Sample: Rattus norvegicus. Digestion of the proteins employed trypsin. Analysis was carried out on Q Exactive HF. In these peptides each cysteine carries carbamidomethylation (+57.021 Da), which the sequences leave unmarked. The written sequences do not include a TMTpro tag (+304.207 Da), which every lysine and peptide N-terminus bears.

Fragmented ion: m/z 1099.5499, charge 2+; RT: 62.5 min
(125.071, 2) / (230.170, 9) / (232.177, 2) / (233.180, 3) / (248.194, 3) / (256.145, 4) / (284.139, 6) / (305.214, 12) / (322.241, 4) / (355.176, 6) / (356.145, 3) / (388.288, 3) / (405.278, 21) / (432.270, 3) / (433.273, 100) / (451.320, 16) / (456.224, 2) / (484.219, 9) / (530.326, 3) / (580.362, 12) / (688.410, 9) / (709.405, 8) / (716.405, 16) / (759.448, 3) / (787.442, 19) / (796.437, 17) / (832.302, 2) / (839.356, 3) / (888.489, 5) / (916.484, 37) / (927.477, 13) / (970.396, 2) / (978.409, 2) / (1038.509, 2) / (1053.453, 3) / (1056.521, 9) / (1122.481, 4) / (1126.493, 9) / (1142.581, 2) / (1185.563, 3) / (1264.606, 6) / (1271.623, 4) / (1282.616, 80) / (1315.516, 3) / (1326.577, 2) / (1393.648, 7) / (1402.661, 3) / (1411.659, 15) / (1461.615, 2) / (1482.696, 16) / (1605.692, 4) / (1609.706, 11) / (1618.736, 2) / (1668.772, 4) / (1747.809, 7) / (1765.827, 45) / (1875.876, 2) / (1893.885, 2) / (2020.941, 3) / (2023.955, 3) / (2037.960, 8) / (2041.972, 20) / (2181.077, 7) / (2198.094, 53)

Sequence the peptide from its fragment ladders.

Converting the precursor at m/z 1099.5499 (2+) to neutral mass gives 2197.085 Da.

For the y series, read from the C-terminus and start from water plus a proton (19.018):
y1 451.320: +432.302 = K(+304.21)
y2 580.362: +129.042 = E
y3 709.405: +129.043 = E
y4 796.437: +87.032 = S
y5 927.477: +131.040 = M
y6 1056.521: +129.044 = E
y7 1185.563: +129.042 = E
y8 1282.616: +97.053 = P
y9 1411.659: +129.043 = E
y10 1482.696: +71.037 = A
y11 1668.772: +186.076 = W
y12 1765.827: +97.055 = P
Last y -> MH+ (whole peptide): 432.27 = Q with the terminal +304.21

b series (read from the N-terminus; start 1.007, a proton):
b1 433.273: +432.266 = Q with the terminal +304.21
b2 530.326: +97.053 = P
b3 716.405: +186.079 = W
b4 787.442: +71.037 = A
b5 916.484: +129.042 = E
b7 1142.581: +226.097 = possibly E + P
b8 1271.623: +129.042 = E
b9 1402.661: +131.038 = M
b11 1618.736: +216.075 = possibly D + T, or E + S
From the last b ion to the whole peptide (MH+, less water): 561.35 = possibly E + K(+304.21)

Peptide match QPWAEPEEMSEEK; calc. mass 2197.086 Da.

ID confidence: 99%
Fragment ions: 433.273 [b1] | 1282.616 [y8] | 2198.094 [prec] | 1765.827 [y12] | 916.484 [b5] | 405.278 [a1] | 787.442 [b4] | 796.437 [y4] | 451.320 [y1] | 1482.696 [y10] | 716.405 [b3] | 1411.659 [y9] | 927.477 [y5] | 305.214 [cleaved tag] | 580.362 [y2] | 1056.521 [y6] | 688.410 [a3] | 484.219 [int(PWAE)] | 709.405 [y3] | 1393.648 [y9-H2O] | 284.139 [int(PW)] | 355.176 [int(PWA)] | 1264.606 [y8-H2O] | 888.489 [a5] | 1271.623 [b8] | 1668.772 [y11] | 256.145 [int(PW-CO)] | 530.326 [b2] | 759.448 [a4] | 356.145 [int(EPE)] | 1185.563 [y7] | 1402.661 [b9] | 1142.581 [b7] | 1618.736 [b11] | 1038.509 [y6-H2O]